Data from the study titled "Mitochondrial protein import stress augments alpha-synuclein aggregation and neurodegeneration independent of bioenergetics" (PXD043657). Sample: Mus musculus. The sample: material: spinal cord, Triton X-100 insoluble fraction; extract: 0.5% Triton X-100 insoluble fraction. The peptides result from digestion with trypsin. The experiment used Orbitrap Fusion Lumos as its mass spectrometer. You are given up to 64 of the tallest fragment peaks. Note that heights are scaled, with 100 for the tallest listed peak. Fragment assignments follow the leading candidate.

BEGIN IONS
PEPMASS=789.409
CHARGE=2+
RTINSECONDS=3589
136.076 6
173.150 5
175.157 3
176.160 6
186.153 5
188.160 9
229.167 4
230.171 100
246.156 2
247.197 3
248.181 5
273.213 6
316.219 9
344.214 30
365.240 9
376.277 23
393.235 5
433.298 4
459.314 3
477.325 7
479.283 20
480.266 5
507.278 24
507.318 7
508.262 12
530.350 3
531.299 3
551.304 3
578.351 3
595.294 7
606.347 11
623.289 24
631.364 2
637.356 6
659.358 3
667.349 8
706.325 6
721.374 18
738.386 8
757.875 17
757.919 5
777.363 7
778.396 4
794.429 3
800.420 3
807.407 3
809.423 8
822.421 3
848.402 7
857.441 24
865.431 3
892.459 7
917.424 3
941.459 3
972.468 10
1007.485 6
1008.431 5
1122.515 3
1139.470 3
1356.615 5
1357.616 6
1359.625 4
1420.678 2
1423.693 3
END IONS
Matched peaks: 376.277 y(1), 477.325 y(2), 637.356 y(3), 800.420 y(4), 857.441 y(5), 972.468 y(6), 344.214 b(1), 507.278 b(2), 606.347 b(3), 721.374 b(4), 778.396 b(5), 941.459 b(6), 459.314 y(2)-18, 316.219 a(1), 479.283 a(2), 578.351 a(3), 136.076 Y immonium, 230.171 whole tag
Possible peptides:
  [TMT6plex]-NYVN[Deamidated]GYC[Carbamidomethyl]TK[TMT6plex] (0.99)
Formula: C64[13C]8H110N14[15N]2O21S
Intensity explained: 54%
Backbone bonds with an ion: 8 of 8
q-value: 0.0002
From protein: Sphingosine-1-phosphate lyase 1 (Sgpl1, Q8R0X7)
Position in protein: 28-36
Species: Mus musculus
Observed mass: 1576.803 Da
Order not shown by the fragments: none